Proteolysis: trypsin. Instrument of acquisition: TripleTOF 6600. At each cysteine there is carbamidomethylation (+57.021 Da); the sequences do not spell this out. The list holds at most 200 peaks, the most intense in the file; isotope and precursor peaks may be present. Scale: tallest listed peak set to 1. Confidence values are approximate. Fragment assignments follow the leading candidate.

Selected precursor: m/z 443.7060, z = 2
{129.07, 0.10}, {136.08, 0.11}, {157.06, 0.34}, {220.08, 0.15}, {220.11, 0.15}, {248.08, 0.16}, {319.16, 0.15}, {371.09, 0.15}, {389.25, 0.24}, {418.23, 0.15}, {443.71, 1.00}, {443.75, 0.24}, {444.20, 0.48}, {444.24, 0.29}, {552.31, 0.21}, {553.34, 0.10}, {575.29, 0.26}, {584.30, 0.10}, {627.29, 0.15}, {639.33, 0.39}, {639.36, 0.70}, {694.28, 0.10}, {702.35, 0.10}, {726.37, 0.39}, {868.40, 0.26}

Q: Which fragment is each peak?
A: 389.25 = y3+, 552.31 = y4+, 639.36 = y5+, 726.37 = y6+, 694.28 = b6-H2O+

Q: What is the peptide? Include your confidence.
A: CSSYLTR 98%